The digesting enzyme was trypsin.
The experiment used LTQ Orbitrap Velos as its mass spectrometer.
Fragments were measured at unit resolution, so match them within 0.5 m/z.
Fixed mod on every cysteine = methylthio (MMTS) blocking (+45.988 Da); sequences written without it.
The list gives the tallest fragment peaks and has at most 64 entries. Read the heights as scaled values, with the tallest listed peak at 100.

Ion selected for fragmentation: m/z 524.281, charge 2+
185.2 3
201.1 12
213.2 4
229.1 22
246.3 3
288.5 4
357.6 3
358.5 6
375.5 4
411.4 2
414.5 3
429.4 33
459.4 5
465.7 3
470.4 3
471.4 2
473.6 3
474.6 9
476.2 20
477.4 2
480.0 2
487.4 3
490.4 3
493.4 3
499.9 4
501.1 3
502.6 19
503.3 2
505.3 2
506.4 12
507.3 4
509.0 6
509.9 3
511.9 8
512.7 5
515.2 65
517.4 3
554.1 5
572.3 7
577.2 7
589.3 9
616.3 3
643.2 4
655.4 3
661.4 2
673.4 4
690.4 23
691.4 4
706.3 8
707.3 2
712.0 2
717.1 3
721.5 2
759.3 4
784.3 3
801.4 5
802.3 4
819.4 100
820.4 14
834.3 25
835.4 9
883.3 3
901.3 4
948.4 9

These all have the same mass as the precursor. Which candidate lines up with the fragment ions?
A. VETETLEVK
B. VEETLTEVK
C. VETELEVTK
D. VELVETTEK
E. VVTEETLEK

The answer is B, VEETLTEVK.

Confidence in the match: 99%
Annotated peaks: 819.4 y7+; 515.2 precursor-H2O++; 690.4 y6+; 229.1 b2+; 476.2 y4+; 820.4 y7+ M+1; 201.1 a2+; 474.6 y8++; 589.3 y5+; 948.4 y8+; 801.4 y7-H2O+; 901.3 b8+; 691.4 y6+ M+1; 655.4 b6-H2O+; 784.3 b7-H2O+; 477.4 y4+ M+1